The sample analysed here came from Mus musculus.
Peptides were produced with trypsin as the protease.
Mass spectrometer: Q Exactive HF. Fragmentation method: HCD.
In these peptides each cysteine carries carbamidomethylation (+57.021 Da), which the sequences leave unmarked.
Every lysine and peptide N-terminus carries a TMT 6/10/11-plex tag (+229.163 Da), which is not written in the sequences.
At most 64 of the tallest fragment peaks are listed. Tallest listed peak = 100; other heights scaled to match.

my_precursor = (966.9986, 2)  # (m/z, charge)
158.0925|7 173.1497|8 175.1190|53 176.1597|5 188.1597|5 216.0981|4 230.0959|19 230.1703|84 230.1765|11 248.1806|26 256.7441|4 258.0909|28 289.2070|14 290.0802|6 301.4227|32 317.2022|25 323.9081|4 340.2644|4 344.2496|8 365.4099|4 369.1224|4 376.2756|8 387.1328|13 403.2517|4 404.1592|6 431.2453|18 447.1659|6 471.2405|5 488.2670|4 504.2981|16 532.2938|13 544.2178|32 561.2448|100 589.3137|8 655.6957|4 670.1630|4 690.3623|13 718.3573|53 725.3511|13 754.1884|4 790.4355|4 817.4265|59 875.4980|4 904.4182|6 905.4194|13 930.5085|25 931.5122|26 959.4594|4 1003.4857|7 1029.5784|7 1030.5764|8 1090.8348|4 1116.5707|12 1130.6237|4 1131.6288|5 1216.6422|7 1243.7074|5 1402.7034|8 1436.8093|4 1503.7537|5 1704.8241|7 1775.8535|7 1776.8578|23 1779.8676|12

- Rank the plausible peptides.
  - SNTGEVIVTLEPCER (99%)

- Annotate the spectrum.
  158.09 [y1-17] | 175.12 [y1] | 216.10 [int(NT)] | 230.10 [int(PC-28)] | 230.17 [intact tag] | 258.09 [int(PC)] | 289.21 [a1] | 290.08 [int(CE)] | 317.20 [b1] | 369.12 [int(EPC-18)] | 387.13 [int(EPC)] | 403.25 [a2] | 431.25 [b2] | 447.17 [y3-17] | 504.30 [a3] | 532.29 [b3] | 544.22 [y4-17] | 561.24 [y4] | 589.31 [b4] | 690.36 [a5] | 718.36 [b5] | 817.43 [b6] | 904.42 [y7] | 930.51 [b7] | 931.51 [b7+i] | 1003.49 [y8] | 1029.58 [b8] | 1030.58 [b8+i] | 1116.57 [y9] | 1130.62 [b9] | 1131.63 [b9+i] | 1243.71 [b10]

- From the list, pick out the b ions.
  b1, b2, b3, b4, b5, b6, b7, b8, b9 and b10.

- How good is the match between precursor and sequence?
  We calculate m/z 966.9985, so the error is +0.1 ppm.

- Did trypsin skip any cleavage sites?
  Missed sites: 0.

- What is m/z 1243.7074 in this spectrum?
  At m/z 1243.7074 the ion is b10, which denotes the first 10 residues (SNTGEVIVTL), charge 1+.